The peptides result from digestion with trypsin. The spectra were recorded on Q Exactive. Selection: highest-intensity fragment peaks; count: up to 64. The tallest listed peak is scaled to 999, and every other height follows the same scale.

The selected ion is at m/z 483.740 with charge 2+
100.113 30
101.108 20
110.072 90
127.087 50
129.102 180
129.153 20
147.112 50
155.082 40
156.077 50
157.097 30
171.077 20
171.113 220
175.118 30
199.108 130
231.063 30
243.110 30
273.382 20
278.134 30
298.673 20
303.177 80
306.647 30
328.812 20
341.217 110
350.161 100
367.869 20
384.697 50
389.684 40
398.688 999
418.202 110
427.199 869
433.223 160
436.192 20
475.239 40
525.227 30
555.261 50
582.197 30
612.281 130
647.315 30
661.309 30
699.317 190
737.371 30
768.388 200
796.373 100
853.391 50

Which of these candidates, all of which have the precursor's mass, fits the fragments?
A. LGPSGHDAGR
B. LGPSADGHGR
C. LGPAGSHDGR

A
b and y ions with a match: 14 for A, 10 for B and 8 for C.

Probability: 0.99
Ions assigned: 398.69: y(8)^2; 427.20: y(9)^2; 171.11: b(2); 699.32: y(7); 612.28: y(6); 418.20: y(4); 350.16: y(7)^2; 796.37: y(8); 110.07: imm. H; 303.18: y(3); 127.09: GP-28 internal; 555.26: y(5); 853.39: y(9); 155.08: GP internal; 389.68: y(8)-18^2; 175.12: y(1); 278.13: y(5)^2; 306.65: y(6)^2